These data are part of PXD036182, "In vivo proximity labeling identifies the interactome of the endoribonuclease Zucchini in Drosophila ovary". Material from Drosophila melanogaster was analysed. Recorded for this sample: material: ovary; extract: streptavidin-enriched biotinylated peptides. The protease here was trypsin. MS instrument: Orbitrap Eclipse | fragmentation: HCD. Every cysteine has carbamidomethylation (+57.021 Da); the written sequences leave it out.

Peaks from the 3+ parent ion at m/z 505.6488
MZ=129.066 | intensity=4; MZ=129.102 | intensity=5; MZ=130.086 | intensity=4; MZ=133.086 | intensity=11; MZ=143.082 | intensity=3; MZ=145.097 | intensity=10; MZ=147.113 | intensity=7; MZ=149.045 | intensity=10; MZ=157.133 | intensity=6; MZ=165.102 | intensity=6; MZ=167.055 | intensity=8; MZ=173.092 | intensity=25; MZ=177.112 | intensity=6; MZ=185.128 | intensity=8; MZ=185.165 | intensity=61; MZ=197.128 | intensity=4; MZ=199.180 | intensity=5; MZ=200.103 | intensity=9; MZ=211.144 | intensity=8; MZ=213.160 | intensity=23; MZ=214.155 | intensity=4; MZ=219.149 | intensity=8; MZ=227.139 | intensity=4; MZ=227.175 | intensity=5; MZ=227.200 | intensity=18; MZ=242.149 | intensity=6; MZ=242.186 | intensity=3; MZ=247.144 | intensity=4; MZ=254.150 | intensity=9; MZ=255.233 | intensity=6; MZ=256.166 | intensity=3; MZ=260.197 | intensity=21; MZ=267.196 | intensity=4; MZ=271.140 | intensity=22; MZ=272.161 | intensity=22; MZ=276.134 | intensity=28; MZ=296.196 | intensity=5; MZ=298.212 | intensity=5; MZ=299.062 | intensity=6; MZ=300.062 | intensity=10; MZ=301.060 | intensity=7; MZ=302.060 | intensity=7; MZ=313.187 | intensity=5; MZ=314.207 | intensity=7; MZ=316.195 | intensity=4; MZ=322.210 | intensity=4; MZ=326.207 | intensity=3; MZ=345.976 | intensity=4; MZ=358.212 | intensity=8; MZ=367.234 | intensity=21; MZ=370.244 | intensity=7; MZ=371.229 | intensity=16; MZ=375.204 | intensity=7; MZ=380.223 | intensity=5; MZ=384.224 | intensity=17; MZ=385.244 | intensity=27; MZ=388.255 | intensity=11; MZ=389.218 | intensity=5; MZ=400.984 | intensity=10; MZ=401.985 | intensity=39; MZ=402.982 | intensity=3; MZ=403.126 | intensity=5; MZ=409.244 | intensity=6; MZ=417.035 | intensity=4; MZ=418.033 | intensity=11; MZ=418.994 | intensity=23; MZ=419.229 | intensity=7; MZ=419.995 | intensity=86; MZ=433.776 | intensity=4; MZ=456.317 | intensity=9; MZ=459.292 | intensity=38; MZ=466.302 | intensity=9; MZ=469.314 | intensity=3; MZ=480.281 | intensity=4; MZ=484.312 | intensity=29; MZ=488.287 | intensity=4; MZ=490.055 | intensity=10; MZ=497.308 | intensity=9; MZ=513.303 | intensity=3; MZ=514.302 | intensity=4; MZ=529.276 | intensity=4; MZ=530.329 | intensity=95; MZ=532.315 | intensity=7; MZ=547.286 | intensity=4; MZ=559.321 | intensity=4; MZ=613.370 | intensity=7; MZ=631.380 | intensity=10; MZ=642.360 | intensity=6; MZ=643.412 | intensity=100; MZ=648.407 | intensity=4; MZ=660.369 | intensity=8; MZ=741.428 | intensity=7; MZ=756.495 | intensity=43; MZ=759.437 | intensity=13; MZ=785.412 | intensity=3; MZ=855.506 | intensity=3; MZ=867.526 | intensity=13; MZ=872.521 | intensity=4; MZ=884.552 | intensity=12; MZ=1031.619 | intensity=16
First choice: LVTAVFQILAAQLK
Confidence: high, 99%
Monoisotopic mass: 1513.9232 Da | Precursor error: +0.9 ppm | Bond coverage: 12 of 13 | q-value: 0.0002 | Observed mass: 1513.925 Da
Peak labels: 129.102 = y(1)-H2O+ | 130.086 = y(1)-NH3+ | 143.082 = int AA | 145.097 = int TA-CO | 147.113 = y(1)+ | 157.133 = int LA-CO | 173.092 = int TA | 185.128 = int LA | 185.165 = a(2)+ | 199.180 = int IL-CO | 200.103 = int AQ | 213.160 = b(2)+ | 214.155 = int QI-CO | 219.149 = int VF-CO | 227.175 = int IL | 242.149 = int QI | 242.186 = y(2)-H2O+ | 247.144 = int VF | 254.150 = int VTA-H2O | 256.166 = int LAA | 260.197 = y(2)+ | 271.140 = int AAQ | 272.161 = int VTA | 276.134 = int FQ | 296.196 = b(3)-H2O+ | 298.212 = int ILA | 313.187 = int AQL | 314.207 = b(3)+ | 322.210 = y(6)++ | 367.234 = b(4)-H2O+ | 370.244 = y(3)-H2O+ | 371.229 = y(3)-NH3+ | 375.204 = int VFQ | 384.224 = int LAAQ | 385.244 = b(4)+ | 388.255 = y(3)+ | 389.218 = int FQI | 419.229 = int TAVF | 456.317 = a(5)+ | 459.292 = y(4)+ | 466.302 = b(5)-H2O+ | 484.312 = b(5)+ | 488.287 = int VFQI | 513.303 = y(5)-NH3+ | 530.329 = y(5)+ | 613.370 = b(6)-H2O+ | 631.380 = b(6)+ | 643.412 = y(6)+ | 741.428 = b(7)-H2O+ | 756.495 = y(7)+ | 759.437 = b(7)+ | 867.526 = y(8)-NH3+ | 872.521 = b(8)+ | 884.552 = y(8)+ | 1031.619 = y(9)+